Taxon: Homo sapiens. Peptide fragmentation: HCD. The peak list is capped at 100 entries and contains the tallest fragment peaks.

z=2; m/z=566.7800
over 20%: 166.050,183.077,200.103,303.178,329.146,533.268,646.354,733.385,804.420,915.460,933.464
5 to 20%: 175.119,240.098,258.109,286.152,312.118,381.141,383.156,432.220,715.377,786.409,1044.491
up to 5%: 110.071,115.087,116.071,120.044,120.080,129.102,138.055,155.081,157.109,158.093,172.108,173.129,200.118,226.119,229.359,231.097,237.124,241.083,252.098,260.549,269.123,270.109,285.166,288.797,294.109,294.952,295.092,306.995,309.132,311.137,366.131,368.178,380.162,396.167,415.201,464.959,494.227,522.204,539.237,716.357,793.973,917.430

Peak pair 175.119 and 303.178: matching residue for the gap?
Gap 128.059: glutamine (Q), residue mass 128.059.

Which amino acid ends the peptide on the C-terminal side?
Arginine, i.e. R.

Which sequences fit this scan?
AQQ[+0.9840]ASLTEQR - 90%

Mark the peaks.
y1	175.119
y2	303.178
y3	432.220
y4	533.268
y5	646.354
y6	733.385
y7	804.420
y8	933.464
b2	200.103
b3	329.146
y1-H2O	157.109
y1-NH3	158.093
y2-H2O	285.166
y2-NH3	286.152
y6-H2O	715.377
y6-NH3	716.357
y7-H2O	786.409
y8-H2O	915.460
y9-NH3	1044.491
b2-NH3	183.077
b3-H2O	311.137
b3-NH3	312.118
b4-NH3	383.156
a2	172.108
internal-TE	231.097
internal-QQ[+0.9840]	258.109

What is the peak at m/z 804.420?
m/z 804.420 is identified as y7, representing the last 7 residues (ASLTEQR), charge 1+.

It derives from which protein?
Rap1 GTPase-GDP dissociation stimulator 1 (RAP1GDS1, P52306), residues 593 to 602.